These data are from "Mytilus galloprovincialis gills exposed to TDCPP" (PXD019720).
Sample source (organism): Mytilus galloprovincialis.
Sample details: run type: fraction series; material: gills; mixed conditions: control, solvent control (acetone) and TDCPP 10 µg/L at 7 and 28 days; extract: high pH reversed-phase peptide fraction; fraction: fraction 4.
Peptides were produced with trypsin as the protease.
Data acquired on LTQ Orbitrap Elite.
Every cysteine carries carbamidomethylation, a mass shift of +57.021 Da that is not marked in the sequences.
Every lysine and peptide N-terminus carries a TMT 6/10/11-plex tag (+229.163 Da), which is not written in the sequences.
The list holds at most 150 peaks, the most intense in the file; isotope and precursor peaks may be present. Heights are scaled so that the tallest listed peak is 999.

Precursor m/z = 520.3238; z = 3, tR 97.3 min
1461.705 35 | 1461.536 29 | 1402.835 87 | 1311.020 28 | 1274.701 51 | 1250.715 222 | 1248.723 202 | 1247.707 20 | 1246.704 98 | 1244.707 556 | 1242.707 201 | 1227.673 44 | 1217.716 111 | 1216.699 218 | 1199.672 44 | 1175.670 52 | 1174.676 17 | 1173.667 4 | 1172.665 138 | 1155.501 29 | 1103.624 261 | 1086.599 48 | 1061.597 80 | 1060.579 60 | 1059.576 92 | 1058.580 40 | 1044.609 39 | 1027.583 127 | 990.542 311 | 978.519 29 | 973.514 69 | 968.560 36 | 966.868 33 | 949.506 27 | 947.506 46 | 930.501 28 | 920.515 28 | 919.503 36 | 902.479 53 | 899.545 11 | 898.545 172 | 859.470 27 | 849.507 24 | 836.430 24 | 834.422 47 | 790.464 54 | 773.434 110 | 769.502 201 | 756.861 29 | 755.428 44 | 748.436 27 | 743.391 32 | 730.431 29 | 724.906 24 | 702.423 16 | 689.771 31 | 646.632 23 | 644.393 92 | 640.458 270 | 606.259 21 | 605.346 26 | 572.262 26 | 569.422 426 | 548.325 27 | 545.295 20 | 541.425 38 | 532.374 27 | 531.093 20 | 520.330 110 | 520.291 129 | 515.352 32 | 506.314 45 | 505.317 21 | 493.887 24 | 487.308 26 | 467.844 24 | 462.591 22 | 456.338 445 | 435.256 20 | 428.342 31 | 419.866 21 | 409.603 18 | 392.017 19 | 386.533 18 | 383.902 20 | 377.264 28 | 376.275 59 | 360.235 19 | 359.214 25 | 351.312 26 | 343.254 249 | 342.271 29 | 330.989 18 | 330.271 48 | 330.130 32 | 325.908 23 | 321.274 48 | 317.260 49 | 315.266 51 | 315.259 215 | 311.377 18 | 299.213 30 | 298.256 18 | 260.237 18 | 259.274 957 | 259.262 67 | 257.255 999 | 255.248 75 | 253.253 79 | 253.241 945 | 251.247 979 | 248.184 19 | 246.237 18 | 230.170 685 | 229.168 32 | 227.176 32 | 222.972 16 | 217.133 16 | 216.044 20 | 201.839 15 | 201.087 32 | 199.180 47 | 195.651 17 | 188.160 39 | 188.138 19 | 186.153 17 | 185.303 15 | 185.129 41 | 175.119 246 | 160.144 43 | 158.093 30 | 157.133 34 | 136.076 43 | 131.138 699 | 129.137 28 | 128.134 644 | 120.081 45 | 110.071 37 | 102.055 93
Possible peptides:
1. ILLAEEEKR (0.99)
Modified residues: only the fixed ones | Precursor error: -0.0 ppm | Share of listed intensity explained: 41% | Bond coverage: 8 of 8 | Observed mass: 1557.950 Da
Peak assignments:
| m/z | ion |
|---|---|
| 102.06 | immonium E |
| 128.13 | reporter |
| 129.14 | reporter |
| 131.14 | reporter |
| 158.09 | y1-NH3 |
| 175.12 | y1 |
| 230.17 | cleaved tag |
| 315.26 | a1 |
| 330.13 | internal AEE |
| 343.25 | b1 |
| 428.34 | a2 |
| 456.34 | b2 |
| 515.35 | y2-NH3 |
| 532.37 | y2 |
| 541.43 | a3 |
| 569.42 | b3 |
| 640.46 | b4 |
| 644.39 | y3-NH3 |
| 769.50 | b5 |
| 773.43 | y4-NH3 |
| 790.46 | y4 |
| 898.55 | b6 |
| 899.55 | b6 M+1 |
| 902.48 | y5-NH3 |
| 919.50 | y5 |
| 973.51 | y6-NH3 |
| 990.54 | y6 |
| 1027.58 | b7 |
| 1086.60 | y7-NH3 |
| 1103.62 | y7 |
| 1199.67 | y8-NH3 |
| 1216.70 | y8 |